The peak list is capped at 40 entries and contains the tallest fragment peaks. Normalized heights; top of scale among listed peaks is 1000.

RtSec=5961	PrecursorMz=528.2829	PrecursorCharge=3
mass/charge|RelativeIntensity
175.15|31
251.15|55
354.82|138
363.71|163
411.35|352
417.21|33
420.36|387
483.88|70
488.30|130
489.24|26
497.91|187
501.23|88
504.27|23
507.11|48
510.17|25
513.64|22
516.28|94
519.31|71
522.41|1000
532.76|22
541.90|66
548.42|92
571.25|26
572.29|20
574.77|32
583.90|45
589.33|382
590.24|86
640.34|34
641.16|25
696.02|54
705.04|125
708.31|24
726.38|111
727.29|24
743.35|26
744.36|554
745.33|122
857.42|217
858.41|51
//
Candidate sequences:
1. (tmt)-AAEAGDLHTALER, 0.99
Modified residues: a TMT 6/10/11-plex tag on the N-terminus
Precursor error: -2.8 ppm
Cleavages seen: 8 of 12
Protein: Tetratricopeptide repeat protein 36 (Ttc36, Q66H45)
Protein's organism: Rattus norvegicus
Observed mass: 1581.827 Da
Fragment ions: 175.15: y1 | 354.82: y6-H2O^2 | 363.71: y6^2 or b6-H2O^2 | 411.35: y7-H2O^2 | 417.21: y3 | 420.36: y7^2 | 488.30: y4 | 489.24: y4 iso1 | 497.91: b8^2 | 501.23: b3 | 522.41: precursor-H2O^3 | 532.76: y10-H2O^2 | 541.90: y10^2 | 548.42: b9^2 | 571.25: y5-H2O | 574.77: b10-H2O^2 | 583.90: b10^2 | 589.33: y5 | 590.24: y5 iso1 | 640.34: b11^2 | 696.02: b12-H2O^2 | 705.04: b12^2 | 726.38: y6 | 727.29: y6 iso1 | 744.36: b6 | 745.33: b6 iso1 | 857.42: b7 | 858.41: b7 iso1

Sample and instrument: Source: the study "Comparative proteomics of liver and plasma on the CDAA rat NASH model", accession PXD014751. Organism: Rattus norvegicus. Sample conditions: strain: Han Wistar (RjHan:WI); time: 12 weeks on diet; diet: CDAA and CSAA animals mixed in one TMT plex. The digest was prepared with trypsin. MS instrument: Orbitrap Fusion Lumos | fragmentation: CID. Fragments were measured at unit resolution, so match them within 0.5 m/z.